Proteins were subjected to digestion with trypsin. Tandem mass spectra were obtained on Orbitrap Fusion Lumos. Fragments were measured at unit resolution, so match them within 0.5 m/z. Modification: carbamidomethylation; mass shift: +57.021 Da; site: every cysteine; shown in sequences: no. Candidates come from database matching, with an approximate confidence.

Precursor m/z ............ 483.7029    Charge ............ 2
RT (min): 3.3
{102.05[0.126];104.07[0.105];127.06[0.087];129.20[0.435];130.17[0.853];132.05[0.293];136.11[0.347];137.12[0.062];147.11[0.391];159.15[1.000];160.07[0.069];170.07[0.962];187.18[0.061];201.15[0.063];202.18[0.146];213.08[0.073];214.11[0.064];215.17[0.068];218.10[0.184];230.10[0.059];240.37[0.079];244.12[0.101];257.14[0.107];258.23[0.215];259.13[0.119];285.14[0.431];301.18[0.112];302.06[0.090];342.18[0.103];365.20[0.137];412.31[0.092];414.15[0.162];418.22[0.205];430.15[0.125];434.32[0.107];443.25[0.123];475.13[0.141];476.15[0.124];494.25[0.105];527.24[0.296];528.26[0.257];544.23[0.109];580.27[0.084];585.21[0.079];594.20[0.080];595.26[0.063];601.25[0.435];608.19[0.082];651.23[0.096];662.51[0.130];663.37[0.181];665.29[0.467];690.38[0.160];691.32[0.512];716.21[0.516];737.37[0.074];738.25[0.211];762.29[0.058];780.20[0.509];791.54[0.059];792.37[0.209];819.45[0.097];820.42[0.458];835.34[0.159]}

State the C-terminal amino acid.
Lysine (K).

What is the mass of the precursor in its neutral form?
(m/z − 1.00728) × 2 = 965.391 Da.

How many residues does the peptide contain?
8 amino acid residues.

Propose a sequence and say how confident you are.
WDGNEM[Oxidation]AK [99%]

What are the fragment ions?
[(147.11, "y1"), (201.15, "y2-NH3"), (218.10, "y2"), (365.20, "y3"), (494.25, "y4"), (585.21, "b5-NH3"), (608.19, "y5"), (665.29, "y6"), (762.29, "y7-H2O"), (780.20, "y7"), (820.42, "b7")]

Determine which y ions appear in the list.
y1, y2, y3, y4, y5, y6 and y7.

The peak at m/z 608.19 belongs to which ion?
You are looking at y5 at m/z 608.19, which corresponds to the last 5 residues (NEMAK), charge 1+.

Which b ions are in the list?
b7.